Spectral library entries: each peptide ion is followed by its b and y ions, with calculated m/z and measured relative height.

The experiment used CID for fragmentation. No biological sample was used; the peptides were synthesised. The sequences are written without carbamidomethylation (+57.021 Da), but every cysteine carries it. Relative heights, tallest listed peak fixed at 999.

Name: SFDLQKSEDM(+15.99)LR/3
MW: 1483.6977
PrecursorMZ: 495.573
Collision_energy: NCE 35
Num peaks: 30
175.119 3 y1
235.108 107 b2
275.636 5 y4(2+)
288.203 9 y2
340.158 2 y5(2+)
350.135 54 b3
360.190 4 b6(2+)
383.674 8 y6(2+)
403.706 9 b7(2+)
435.238 32 y3
447.721 30 y7(2+)
463.219 29 b4
468.227 29 b8(2+)
511.750 49 y8(2+)
525.741 11 b9(2+)
550.265 35 y4
568.292 114 y9(2+)
591.277 10 b5
599.258 4 b10(2+)
625.806 999 y10(2+)
655.800 1 b11(2+)
679.308 14 y5
699.340 20 y11(2+)
719.372 3 b6
766.340 10 y6
806.404 2 b7
894.435 1 y7
935.447 1 b8
1022.494 1 y8
1050.474 1 b9

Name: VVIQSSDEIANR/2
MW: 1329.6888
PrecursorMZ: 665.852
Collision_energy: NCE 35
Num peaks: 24
199.144 80 b2
289.162 118 y2
312.228 99 b3
360.199 349 y3
402.696 3 y7(2+)
440.287 131 b4
473.283 166 y4
510.241 104 y9(2+)
527.319 108 b5
566.783 999 y10(2+)
602.326 103 y5
614.351 41 b6
616.318 21 y11(2+)
717.353 182 y6
729.378 51 b7
804.385 359 y7
858.420 76 b8
891.417 774 y8
971.504 213 b9
1019.475 390 y9
1042.542 118 b10
1132.559 215 y10
1156.584 51 b11
1231.628 4 y11

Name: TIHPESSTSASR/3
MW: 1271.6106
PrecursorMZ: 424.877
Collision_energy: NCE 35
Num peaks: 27
167.098 16 y3(2+)
175.119 196 y1
215.139 121 b2
225.129 65 b4(2+)
261.138 316 y5(2+)
262.151 442 y2
289.650 48 b5(2+)
304.654 137 y6(2+)
333.166 999 b6(2+)
333.188 999 y3
352.198 206 b3
376.682 411 b7(2+)
412.691 789 y8(2+)
420.220 757 y4
427.206 5 b8(2+)
449.251 46 b4
470.722 459 b9(2+)
506.241 289 b10(2+)
521.268 979 y5
578.293 164 b5
586.289 19 y11(2+)
608.300 97 y6
665.325 183 b6
695.332 29 y7
752.357 236 b7
853.405 208 b8
940.437 12 b9

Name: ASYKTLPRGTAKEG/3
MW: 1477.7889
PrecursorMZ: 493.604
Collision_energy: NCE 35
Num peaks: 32
159.076 16 b2
205.082 47 y2
276.145 14 b5(2+)
322.140 9 b3
333.177 16 y3
381.213 24 b7(2+)
404.214 20 y4
408.222 104 y8(2+)
450.235 41 b4
459.264 205 b8(2+)
464.764 230 y9(2+)
487.775 999 b9(2+)
505.262 4 y5
515.288 490 y10(2+)
538.298 13 b10(2+)
551.282 49 b5
562.283 41 y6
573.817 261 b11(2+)
579.336 311 y11(2+)
637.864 838 b12(2+)
660.867 406 y12(2+)
664.366 34 b6
702.386 12 b13(2+)
704.383 78 y13(2+)
718.384 5 y7
761.419 1 b7
815.437 80 y8
917.520 4 b8
928.521 9 y9
1029.569 22 y10
1075.589 1 b10
1146.627 3 b11

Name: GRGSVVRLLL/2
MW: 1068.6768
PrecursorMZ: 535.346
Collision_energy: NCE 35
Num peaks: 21
214.130 186 b2
229.130 43 b5(2+)
245.186 113 y2
271.151 36 b3
307.223 7 y5(2+)
356.714 901 b7(2+)
356.758 901 y6(2+)
358.183 35 b4
358.270 35 y3
413.256 429 b8(2+)
457.252 203 b5
506.835 91 y9(2+)
514.371 164 y4
556.320 211 b6
613.440 304 y5
712.421 173 b7
712.508 173 y6
799.540 215 y7
825.505 18 b8
856.561 999 y8
938.589 27 b9

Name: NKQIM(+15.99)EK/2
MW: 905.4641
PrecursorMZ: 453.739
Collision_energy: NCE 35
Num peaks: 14
147.113 97 y1
243.145 397 b2
276.155 63 y2
316.165 36 b5(2+)
332.670 100 y5(2+)
371.204 188 b3
396.718 260 y6(2+)
423.191 289 y3
484.288 81 b4
536.275 402 y4
631.323 81 b5
664.333 999 y5
760.366 140 b6
792.428 27 y6